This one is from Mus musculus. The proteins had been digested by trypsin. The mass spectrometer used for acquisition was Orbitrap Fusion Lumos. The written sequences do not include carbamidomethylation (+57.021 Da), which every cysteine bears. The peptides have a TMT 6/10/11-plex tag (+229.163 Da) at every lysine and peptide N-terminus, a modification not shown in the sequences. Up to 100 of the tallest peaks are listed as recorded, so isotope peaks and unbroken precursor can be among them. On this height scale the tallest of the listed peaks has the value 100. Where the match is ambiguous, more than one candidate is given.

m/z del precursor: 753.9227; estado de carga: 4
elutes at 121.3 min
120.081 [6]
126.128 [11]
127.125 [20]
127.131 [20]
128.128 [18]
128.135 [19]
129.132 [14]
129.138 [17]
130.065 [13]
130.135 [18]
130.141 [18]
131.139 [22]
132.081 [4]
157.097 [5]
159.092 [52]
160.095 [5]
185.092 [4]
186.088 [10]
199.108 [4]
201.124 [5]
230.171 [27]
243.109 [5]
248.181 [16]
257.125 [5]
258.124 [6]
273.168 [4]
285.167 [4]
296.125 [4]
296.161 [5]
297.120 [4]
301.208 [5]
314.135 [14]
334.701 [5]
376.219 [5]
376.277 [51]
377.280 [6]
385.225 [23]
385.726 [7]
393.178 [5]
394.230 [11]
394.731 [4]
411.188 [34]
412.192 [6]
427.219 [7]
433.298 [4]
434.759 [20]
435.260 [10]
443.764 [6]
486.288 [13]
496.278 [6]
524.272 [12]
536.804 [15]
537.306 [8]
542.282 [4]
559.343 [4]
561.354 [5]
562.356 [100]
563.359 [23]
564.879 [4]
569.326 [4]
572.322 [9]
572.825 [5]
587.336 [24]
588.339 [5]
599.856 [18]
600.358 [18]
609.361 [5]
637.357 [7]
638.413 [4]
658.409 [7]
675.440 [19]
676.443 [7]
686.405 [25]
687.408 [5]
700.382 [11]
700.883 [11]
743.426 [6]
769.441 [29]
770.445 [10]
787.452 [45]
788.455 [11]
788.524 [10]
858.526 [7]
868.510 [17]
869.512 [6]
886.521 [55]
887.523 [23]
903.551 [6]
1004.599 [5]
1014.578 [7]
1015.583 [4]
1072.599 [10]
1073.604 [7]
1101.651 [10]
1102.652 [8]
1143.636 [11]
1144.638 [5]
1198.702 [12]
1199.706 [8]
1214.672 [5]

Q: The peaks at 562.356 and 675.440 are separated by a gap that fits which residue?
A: The spacing comes out at 113.084. That corresponds to leucine or isoleucine (L/I), residue mass 113.084.

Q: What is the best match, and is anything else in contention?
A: AGQTVTVWAANAGVTASPPTDLIWK
Chance of being right: 0.99

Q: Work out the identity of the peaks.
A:
562.356: y2
886.521: b7
159.092: imm(W)
376.277: y1
787.452: b6
411.188: int PPTD
769.441: b6-H2O
230.171: intact tag
686.405: b5
587.336: b4
887.523: b7 isotope
563.359: y2 isotope
131.139: reporter
127.125: reporter
127.131: reporter
675.440: y3
128.135: reporter
128.128: reporter
130.141: reporter
599.856: y8 2+
130.135: reporter
600.358: y8 2+ isotope
868.510: b7-H2O
129.138: reporter
129.132: reporter
314.135: int PTD
486.288: b3
524.272: int PPTDL
1198.702: y8
126.128: reporter
788.455: b6 isotope
1143.636: b9
186.088: int GQ
1072.599: b8
770.445: b6-H2O isotope
788.524: y4
1101.651: y7
1102.652: y7 isotope
1199.706: y8 isotope
858.526: a7
1073.604: b8 isotope
658.409: y3-NH3
676.443: y3 isotope
637.357: int PPTDLI
427.219: int PTDL
869.512: b7-H2O isotope
903.551: y5
258.124: int WA
377.280: y1 isotope
412.192: int PPTD isotope
443.764: y5-NH3 2+
157.097: int GV
243.109: int NAG
687.408: b5 isotope
1214.672: b10
1144.638: b9 isotope
296.161: int PPT
1004.599: y6
160.095: imm(W) isotope
301.208: b1
201.124: int TV
588.339: b4 isotope
257.125: int AAN
296.125: int PTD-H2O
199.108: int PT
569.326: b4-H2O
273.168: y2-NH3 2+
559.343: a4
185.092: int SP

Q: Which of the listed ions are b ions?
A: b1, b3, b4, b5, b6, b7, b8, b9 and b10.

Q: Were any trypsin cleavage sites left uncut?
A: Count: 0.

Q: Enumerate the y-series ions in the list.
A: y1, y2, y3, y4, y5, y6, y7 and y8.

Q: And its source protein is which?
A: Lamin-B1 (Lmnb1, P14733), residues 493 to 517.